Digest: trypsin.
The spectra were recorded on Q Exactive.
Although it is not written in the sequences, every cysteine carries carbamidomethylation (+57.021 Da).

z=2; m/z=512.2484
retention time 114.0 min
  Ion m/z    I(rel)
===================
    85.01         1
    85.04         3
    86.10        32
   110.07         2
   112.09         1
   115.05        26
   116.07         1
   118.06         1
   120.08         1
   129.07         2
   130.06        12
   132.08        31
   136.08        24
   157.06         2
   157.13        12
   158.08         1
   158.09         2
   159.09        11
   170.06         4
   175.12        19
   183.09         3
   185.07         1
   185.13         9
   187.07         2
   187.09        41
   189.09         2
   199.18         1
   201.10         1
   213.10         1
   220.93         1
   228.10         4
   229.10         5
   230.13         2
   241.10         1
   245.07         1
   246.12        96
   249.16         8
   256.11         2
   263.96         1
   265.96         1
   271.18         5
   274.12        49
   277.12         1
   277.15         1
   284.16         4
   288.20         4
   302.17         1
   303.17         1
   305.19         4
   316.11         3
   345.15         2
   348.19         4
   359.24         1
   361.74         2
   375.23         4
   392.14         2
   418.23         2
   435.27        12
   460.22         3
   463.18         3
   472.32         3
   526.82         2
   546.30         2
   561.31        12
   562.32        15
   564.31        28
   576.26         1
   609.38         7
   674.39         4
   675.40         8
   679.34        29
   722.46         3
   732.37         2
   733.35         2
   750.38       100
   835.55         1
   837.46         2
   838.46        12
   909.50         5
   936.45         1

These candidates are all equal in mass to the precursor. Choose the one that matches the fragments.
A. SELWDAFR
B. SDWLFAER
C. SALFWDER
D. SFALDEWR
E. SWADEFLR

Option E. The b and y ion matches total 2 for A, 2 for B, 2 for C, 2 for D and 9 for E.

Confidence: high
Fragment ions: 750.38 [y_6], 246.12 [a_2], 274.12 [b_2], 86.10 [Imm-L/I], 679.34 [y_5], 564.31 [y_4], 175.12 [y_1], 435.27 [y_3], 159.09 [Imm-W], 271.18 [y_2-NH3], 288.20 [y_2], 316.11 [int(ADE)], 463.18 [int(ADEF)], 460.22 [y_7-NH3²⁺], 546.30 [y_4-H2O], 256.11 [b_2-H2O], 158.09 [y_1-NH3], 733.35 [y_6-NH3], 187.07 [int(AD)], 345.15 [b_3], 732.37 [y_6-H2O], 392.14 [int(DEF)], 245.07 [int(DE)], 120.08 [Imm-F], 936.45 [y_7], 277.12 [int(EF)], 112.09 [Imm-R-NH3]
Looks chimeric with: LAYIWSLR (2+), giving 185.13 [b_2], 348.19 [b_3], 375.23 [y_3], 561.31 [y_4], 674.39 [y_5], 837.46 [y_6]